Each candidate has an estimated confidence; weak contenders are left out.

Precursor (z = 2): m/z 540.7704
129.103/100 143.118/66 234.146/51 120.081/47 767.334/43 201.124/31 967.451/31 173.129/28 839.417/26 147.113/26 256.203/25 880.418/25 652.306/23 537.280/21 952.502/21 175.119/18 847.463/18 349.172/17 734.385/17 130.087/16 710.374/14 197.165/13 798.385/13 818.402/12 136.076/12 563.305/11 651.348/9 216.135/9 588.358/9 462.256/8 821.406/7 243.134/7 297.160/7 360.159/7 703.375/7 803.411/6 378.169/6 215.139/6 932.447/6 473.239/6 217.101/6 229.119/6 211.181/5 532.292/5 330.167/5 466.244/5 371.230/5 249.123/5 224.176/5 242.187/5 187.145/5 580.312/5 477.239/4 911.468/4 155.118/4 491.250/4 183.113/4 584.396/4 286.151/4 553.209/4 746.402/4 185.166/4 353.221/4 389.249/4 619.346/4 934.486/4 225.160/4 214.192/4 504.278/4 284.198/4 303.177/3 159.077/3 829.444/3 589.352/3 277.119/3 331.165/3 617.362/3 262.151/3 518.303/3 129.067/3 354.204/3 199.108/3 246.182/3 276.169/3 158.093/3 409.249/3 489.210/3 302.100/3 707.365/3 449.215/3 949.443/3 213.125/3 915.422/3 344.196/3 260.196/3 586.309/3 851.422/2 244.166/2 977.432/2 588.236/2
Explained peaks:
ion	m/z
immonium Y	136.076
y1-NH3	158.093
a2	173.129
y1	175.119
b2-H2O	183.113
b2	201.124
y2-NH3	286.151
internal-DDA	302.100
y2	303.177
y3-NH3	449.215
y3	466.244
y4	537.280
y5	652.306
y6	767.334
y7	880.418
y8-H2O	949.443
y8	967.451
Top candidate: LSIDDAYQR - very high, 99%
Theoretical neutral mass: 1079.5247 Da
Cleavages seen: 8 of 8
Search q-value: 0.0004

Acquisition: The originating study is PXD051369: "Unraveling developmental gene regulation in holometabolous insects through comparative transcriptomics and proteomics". Sampled organism(s): Bombyx mori. The sample: material: whole animal; time: pupa, day 3 post-pupation; stage: pupa. Peptides were produced with trypsin as the protease. Fragmentation by HCD; spectra measured on Orbitrap Exploris 480.